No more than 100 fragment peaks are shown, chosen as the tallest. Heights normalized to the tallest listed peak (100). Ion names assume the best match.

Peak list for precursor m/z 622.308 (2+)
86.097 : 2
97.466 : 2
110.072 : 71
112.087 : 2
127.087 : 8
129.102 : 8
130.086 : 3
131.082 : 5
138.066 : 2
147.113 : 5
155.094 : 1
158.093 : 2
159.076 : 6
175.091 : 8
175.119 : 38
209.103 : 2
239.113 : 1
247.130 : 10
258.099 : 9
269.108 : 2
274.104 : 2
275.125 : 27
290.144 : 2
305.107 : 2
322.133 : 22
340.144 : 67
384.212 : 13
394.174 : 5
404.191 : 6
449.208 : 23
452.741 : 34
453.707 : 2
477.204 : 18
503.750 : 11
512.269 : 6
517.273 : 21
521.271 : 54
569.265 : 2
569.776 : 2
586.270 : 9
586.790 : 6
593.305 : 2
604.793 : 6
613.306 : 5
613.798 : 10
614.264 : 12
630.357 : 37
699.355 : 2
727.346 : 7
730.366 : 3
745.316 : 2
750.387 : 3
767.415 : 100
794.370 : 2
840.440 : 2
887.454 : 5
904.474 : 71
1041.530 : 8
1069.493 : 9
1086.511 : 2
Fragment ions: y1+ 175.119, y2+ 290.144, y3+ 404.191, y4+ 517.273, y5+ 630.357, y6+ 767.415, y6++ 384.212, y7+ 904.474, y7++ 452.741, y8+ 1041.530, y8++ 521.271, y9++ 586.790, b3+ 340.144, b4+ 477.204, b5+ 614.264, b6+ 727.346, b9+ 1069.493, y1-NH3+ 158.093, y6-NH3+ 750.387, y7-NH3+ 887.454, y8-H2O++ 512.269, b3-H2O+ 322.133, a2+ 175.091, a4+ 449.208, a5+ 586.270, a6+ 699.355, prec-H2O++ 613.306, prec-NH3++ 613.798, HH-CO internal 247.130, MH internal 269.108, HH internal 275.125, Imm-L/I 86.097, Imm-H 110.072, Imm-R-NH3 112.087
Putative peptide: AMHHHILNDR
Estimated probability: 99%
Runners-up: none
Formula: C52H82N20O14S | Theoretical neutral mass: 1242.6040 Da | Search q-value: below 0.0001 | Observed mass: 1242.601 Da

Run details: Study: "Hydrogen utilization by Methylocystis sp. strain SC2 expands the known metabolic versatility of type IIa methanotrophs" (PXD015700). The origin of the sample is Methylocystis hydrogenophila. Conditions of this sample: strain: SC2; material: cells. The proteins underwent trypsin digestion. Acquisition instrument: Q Exactive.